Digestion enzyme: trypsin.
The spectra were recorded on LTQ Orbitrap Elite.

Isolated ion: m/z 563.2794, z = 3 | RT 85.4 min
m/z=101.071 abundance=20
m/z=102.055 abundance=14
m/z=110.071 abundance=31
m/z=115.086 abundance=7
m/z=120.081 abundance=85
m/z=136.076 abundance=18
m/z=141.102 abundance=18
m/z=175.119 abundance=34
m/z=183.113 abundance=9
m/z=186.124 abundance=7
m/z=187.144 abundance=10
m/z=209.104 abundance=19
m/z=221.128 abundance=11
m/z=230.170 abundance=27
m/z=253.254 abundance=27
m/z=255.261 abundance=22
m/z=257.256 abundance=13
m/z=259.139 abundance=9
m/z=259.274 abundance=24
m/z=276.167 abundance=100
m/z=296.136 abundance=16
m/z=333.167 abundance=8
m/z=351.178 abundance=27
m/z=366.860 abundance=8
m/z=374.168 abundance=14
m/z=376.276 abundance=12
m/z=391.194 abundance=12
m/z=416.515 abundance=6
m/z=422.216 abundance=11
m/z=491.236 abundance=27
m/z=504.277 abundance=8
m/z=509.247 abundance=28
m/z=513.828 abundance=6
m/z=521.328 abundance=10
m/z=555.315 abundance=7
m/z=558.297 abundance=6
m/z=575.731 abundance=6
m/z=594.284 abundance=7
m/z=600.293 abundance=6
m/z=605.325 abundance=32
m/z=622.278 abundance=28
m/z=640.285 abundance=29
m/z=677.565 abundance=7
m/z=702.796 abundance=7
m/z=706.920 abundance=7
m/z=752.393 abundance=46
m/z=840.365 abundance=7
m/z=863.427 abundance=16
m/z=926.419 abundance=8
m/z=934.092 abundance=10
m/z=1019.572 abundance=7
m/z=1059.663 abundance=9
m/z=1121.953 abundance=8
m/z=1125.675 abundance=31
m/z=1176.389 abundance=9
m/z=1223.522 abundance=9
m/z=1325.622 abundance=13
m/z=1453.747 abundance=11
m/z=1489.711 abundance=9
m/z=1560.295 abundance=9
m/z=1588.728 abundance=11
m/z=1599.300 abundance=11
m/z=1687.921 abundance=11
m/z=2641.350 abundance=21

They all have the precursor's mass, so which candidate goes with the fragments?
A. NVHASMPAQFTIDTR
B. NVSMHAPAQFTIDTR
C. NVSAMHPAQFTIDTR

Final answer: A, NVHASMPAQFTIDTR.

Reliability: confident, 99%
Assignments: y1+ +R 175.119; y2+ +T 276.167; y3+ +D 391.194; y4+ +I 504.277; y5+ +T 605.325; y6+ +F 752.393; b3+ +NVH 351.178; b4+ +A 422.216; b5+ +S 509.247; b6+ +M 640.285; y2-NH3+ 259.139; y3-NH3+ 374.168; y7-NH3+ 863.427; b3-H2O+ 333.167; b5-H2O+ 491.236; b6-H2O+ 622.278; a2+ 186.124; int. HA 209.104; int. HAS 296.136; imm. Q 101.071; imm. H 110.071; imm. F 120.081